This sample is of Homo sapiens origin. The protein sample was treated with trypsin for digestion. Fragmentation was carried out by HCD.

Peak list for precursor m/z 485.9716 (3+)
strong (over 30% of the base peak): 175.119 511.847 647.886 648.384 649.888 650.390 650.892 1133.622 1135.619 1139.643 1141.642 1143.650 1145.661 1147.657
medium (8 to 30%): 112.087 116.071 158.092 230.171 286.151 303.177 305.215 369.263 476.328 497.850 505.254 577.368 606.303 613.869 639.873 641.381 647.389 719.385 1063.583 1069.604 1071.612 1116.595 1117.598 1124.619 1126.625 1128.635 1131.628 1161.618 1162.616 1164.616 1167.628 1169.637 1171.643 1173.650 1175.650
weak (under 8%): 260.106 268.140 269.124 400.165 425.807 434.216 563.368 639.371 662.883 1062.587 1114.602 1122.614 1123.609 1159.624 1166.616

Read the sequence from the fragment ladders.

The neutral mass of the precursor (m/z 485.9716, 3+) is 1454.893 Da.

y ions, from the C-terminus, starting at water plus a proton (19.018):
y1 175.119: +156.101 = R
y2 303.177: +128.058 = Q
y3 434.216: +131.039 = M
y4 505.254: +71.038 = A
y5 606.303: +101.049 = T
y6 719.385: +113.082 = L/I
Last y ion to MH+: 736.52 = K(+304.21) with the terminal +304.21

matched_peptide = [+304.2071]-K[+304.2071]LTAMQR; calculated_mass = 1454.889 Da. Telling L from I takes more than these masses.

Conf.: confident, 99%
Assigned peaks: Imm-R-NH3 112.09 | y1-NH3 158.09 | y1 175.12 | y2-NH3 286.15 | y2 303.18 | whole tag 305.22 | b1++ 369.26 | b2++ 425.81 | y3 434.22 | b3++ 476.33 | y4 505.25 | b4++ 511.85 | b5++ 577.37 | y5 606.30 | y6 719.39